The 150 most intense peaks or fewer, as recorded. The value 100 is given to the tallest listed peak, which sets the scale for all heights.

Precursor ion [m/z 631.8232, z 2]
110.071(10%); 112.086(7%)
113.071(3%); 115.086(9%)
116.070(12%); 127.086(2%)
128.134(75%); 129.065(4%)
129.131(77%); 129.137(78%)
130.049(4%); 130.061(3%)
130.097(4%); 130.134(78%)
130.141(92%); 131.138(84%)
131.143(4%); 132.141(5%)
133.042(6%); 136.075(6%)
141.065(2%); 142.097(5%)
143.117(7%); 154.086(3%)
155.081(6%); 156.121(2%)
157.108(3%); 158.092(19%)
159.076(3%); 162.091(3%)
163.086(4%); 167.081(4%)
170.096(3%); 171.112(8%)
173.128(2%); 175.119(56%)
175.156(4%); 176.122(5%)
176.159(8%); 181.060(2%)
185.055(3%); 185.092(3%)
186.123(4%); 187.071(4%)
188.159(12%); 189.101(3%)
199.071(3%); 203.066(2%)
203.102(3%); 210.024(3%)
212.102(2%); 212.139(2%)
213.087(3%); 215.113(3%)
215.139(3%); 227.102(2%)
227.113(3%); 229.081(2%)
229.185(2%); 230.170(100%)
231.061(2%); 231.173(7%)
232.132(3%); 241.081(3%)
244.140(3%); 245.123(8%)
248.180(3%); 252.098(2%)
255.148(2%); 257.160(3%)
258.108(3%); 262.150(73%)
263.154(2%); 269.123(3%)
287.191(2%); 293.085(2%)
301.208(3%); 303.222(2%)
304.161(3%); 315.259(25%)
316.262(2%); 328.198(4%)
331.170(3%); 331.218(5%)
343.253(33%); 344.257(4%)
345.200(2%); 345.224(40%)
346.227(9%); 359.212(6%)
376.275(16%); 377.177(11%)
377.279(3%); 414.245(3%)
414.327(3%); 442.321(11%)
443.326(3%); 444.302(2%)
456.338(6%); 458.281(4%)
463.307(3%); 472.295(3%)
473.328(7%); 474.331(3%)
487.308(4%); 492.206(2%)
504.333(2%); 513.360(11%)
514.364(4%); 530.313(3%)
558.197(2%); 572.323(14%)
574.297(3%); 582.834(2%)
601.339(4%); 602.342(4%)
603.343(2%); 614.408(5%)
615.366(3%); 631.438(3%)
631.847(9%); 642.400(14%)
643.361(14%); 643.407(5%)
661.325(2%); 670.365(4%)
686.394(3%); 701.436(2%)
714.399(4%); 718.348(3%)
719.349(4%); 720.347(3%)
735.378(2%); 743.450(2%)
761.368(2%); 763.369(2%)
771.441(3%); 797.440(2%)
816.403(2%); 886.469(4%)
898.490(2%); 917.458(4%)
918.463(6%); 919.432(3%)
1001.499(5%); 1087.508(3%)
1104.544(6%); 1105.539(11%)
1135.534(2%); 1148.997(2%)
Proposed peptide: [+229.1629]-ILGEEDN[+0.9840]SR
Certainty: high
Modified residues: a TMT 6/10/11-plex tag on the N-terminus and deamidation on N7; Error: -2.7 ppm; Intensity explained: 65%; Bonds covered: 8 of 8; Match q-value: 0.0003; Protein match: Serpin B8 (SERPINB8, P50452); Position in protein: 18-26; Order taken from the database: none
Explained peaks: R-NH3 immonium (112.086) | tag reporter (128.134) | tag reporter (129.131) | tag reporter (129.137) | tag reporter (130.134) | tag reporter (130.141) | tag reporter (131.138) | tag reporter (131.143) | tag reporter iso1 (132.141) | y1-H2O (157.108) | y1-NH3 (158.092) | y1 (175.119) | y1 iso1 (176.122) | whole tag (230.170) | whole tag iso1 (231.173) | y2-H2O (244.140) | y2-NH3 (245.123) | y2 (262.150) | y2 iso1 (263.154) | a1 (315.259) | a1 iso1 (316.262) | b1 (343.253) | b1 iso1 (344.257) | y3 (377.177) | b2 (456.338) | y4 (492.206) | b3 (513.360) | b3 iso1 (514.364) | a4 (614.408) | b4 (642.400) | b4 iso1 (643.407) | a5 (743.450) | b5 (771.441) | b6 (886.469) | b7 (1001.499)

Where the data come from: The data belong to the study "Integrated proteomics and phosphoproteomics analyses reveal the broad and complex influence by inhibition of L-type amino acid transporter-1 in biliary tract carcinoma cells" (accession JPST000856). Sample: Homo sapiens. Conditions of this sample: strain: KKU-213; material: biliary tract cancer cells; extract: whole proteome. Digestion protease: trypsin. Measurements were performed with Q Exactive as the instrument.